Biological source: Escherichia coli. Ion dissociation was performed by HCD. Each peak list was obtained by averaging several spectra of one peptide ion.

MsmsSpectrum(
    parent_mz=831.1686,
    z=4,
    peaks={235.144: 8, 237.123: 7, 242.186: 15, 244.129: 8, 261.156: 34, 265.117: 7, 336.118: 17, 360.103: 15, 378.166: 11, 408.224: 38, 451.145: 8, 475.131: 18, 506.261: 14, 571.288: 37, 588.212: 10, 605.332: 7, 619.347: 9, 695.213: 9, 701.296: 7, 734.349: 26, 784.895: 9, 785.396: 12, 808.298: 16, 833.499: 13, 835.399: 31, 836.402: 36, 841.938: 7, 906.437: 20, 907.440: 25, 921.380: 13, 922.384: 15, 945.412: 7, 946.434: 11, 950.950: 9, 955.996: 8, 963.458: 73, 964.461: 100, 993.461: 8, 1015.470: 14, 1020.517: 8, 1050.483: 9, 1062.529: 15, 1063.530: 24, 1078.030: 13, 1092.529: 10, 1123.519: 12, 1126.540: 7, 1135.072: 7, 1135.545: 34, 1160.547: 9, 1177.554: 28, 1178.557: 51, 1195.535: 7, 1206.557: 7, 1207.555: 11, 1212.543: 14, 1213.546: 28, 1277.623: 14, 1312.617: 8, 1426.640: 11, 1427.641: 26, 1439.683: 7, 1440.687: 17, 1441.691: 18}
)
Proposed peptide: VLSKGKDIEGIGDEDLVNYVDVGATYYFNK (90%)
Mods: none
Chemical formula: C150H229N35O50
Calculated mass: 3320.6453 Da
Intensity explained: 31%
Order not fixed by the main ion series: V1-N18, Y19-V20, N29-K30
Ion assignments: 963.46 (y8), 408.22 (y3), 571.29 (y4), 261.16 (y2), 835.40 (y6), 1177.55 (y10), 734.35 (y5), 906.44 (y7), 1062.53 (y9), 360.10 (int DED), 378.17 (int YVD), 244.13 (y2-NH3), 1439.68 (y12)